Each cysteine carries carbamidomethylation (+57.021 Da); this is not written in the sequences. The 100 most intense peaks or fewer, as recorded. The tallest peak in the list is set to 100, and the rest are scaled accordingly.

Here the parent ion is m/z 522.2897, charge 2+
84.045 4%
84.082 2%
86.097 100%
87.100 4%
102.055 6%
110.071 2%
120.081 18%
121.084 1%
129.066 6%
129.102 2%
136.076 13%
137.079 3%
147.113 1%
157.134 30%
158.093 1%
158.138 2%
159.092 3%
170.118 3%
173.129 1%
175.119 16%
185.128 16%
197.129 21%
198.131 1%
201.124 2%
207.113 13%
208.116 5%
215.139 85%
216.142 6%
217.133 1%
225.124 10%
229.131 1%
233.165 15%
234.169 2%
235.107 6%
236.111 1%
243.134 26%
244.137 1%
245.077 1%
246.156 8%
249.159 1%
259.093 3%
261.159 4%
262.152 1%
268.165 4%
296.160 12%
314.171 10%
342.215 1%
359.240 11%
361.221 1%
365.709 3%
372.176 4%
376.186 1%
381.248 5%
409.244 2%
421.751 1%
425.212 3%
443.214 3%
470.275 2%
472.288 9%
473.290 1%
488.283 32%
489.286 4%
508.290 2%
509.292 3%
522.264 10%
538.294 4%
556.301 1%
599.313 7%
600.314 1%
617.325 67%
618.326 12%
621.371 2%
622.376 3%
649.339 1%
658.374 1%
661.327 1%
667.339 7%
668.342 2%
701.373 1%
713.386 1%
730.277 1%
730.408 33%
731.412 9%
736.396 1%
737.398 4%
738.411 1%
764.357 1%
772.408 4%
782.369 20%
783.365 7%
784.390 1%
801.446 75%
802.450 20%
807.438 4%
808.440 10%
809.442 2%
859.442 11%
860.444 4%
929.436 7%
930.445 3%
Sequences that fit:
1. EIALEEIAR (very high)
PTMs: none; Calculated monoisotopic mass: 1042.5659 Da; Precursor error: -1.0 ppm; Bond coverage: 7 of 8; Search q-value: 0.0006; Protein match: Isoleucine--tRNA ligase (ileS, A0A3G8M7B3); Protein positions: 533-541; Precursor neutral mass: 1042.565 Da; Order not fixed by the main ion series: E1-I2
Matched peaks: 175.119 (y1 +R) | 246.156 (y2 +A) | 359.240 (y3 +I) | 488.283 (y4 +E) | 617.325 (y5 +E) | 730.408 (y6 +L) | 365.709 (y6(2+)) | 801.446 (y7 +A) | 243.134 (b2 +EI) | 314.171 (b3 +A) | 556.301 (b5 +LE) | 158.093 (y1-NH3) | 229.131 (y2-NH3) | 342.215 (y3-NH3) | 470.275 (y4-H2O) | 599.313 (y5-H2O) | 713.386 (y6-NH3) | 225.124 (b2-H2O) | 296.160 (b3-H2O) | 409.244 (b4-H2O) | 102.055 (a1) | 215.139 (a2) | 157.134 (internal IA-CO) | 185.128 (internal IA) | 259.093 (internal EE) | 372.176 (internal LEE) | 443.214 (internal ALEE) | 84.045 (imm(E-H2O)) | 86.097 (imm(L/I)) | 87.100 (imm(L/I) 13C) | 158.138 (internal IA-CO 13C) | 216.142 (a2 13C) | 244.137 (b2 13C) | 489.286 (y4 13C) | 600.314 (y5-H2O 13C) | 618.326 (y5 13C) | 731.412 (y6 13C) | 802.450 (y7 13C)
Further peaks fit a co-eluting peptide: LFDELSYR/2 at m/z 521.76, with 261.159 (b2) | 376.186 (b3) | 425.212 (y3) | 538.294 (y4) | 667.339 (y5) | 782.369 (y6) | 929.436 (y7)

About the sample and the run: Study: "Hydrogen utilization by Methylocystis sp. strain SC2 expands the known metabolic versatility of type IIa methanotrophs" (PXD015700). The sample was taken from Methylocystis hydrogenophila. Conditions of this sample: strain: SC2; material: cells. For digestion, trypsin was used. MS used: Q Exactive.